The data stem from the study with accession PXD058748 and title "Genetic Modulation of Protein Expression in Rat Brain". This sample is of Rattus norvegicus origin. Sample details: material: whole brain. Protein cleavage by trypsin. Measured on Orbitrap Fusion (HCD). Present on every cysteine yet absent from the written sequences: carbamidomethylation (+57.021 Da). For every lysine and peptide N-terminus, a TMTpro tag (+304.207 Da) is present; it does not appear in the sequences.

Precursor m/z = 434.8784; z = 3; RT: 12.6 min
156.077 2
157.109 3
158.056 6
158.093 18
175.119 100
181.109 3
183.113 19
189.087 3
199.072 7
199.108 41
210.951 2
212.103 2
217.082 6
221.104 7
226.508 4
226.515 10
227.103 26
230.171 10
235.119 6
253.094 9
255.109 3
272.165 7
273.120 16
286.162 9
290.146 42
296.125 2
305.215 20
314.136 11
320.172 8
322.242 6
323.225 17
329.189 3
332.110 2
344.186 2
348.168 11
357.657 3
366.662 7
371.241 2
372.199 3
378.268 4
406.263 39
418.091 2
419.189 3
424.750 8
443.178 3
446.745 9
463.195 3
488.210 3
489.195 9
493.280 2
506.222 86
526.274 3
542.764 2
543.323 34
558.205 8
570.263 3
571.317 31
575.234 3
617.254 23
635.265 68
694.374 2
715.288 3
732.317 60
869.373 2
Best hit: EHPESEDR (90%)
Mods: only the fixed ones
Elemental formula: C47[13C]7H84N14[15N]2O21
Protein match: [Pyruvate dehydrogenase [acetyl-transferring]]-phosphatase 2, mitochondrial (Pdp2, O88484)
Protein positions: 324-331
Stretches of unproven order: none
Peaks accounted for: 175.119: y1 | 290.146: y2 | 419.189: y3 | 506.222: y4 | 635.265: y5 | 732.317: y6 | 366.662: y6^2 | 869.373: y7 | 571.317: b2 | 286.162: b2^2 | 157.109: y1-18 | 158.093: y1-17 | 273.120: y2-17 | 488.210: y4-18 | 489.195: y4-17 | 617.254: y5-18 | 715.288: y6-17 | 357.657: y6-18^2 | 406.263: a1 | 543.323: a2 | 189.087: internal ES-28 | 199.072: internal ES-18 | 199.108: internal PE-28 | 217.082: internal ES | 227.103: internal PE | 235.119: internal HP | 296.125: internal PES-18 | 314.136: internal PES | 332.110: internal SED | 443.178: internal PESE | 558.205: internal PESED | 305.215: tag ion